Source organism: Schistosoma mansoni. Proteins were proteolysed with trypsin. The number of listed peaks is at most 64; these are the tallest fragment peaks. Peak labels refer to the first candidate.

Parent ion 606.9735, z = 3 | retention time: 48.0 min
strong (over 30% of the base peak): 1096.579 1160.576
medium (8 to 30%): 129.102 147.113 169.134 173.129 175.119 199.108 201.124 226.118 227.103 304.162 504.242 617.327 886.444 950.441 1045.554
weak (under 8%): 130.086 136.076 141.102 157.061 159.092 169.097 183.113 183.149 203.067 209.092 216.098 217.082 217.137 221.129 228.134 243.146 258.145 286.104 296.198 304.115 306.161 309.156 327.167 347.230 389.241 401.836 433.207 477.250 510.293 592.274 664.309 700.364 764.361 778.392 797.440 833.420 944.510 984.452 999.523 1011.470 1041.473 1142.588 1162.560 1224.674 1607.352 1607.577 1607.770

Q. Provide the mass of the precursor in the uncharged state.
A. Subtract 1.00728 from the m/z and multiply the result by 3: 1817.899 Da.

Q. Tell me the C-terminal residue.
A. That is arginine (R).

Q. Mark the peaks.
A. y1 +R at 175.119, y2 +E at 304.162, y3 +E at 433.207, y4 +A at 504.242, y5 +L at 617.327, y6 +M[Oxidation] at 764.361, y7 +W at 950.441, y9 +PI at 1160.576, b2 +IS at 201.124, y6-CH4SO at 700.364, y7-CH4SO at 886.444, y8-CH4SO at 999.523, y9-CH4SO at 1096.579, y10-CH4SO at 1224.674, b2-H2O at 183.113, a2 at 173.129, internal SDT-H2O at 286.104, internal SDT at 304.115, Imm-W at 159.092

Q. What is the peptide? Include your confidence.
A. ISDTNKPIWM[Oxidation]LAEER (secure)
Likely co-fragmented peptide: APTFSTVYSIK, charge 2, m/z 607.33; its peaks: y1 at 147.113, b2 at 169.097, y3 at 347.230, y4 at 510.293, y7 at 797.440, y8 at 944.510, y9 at 1045.554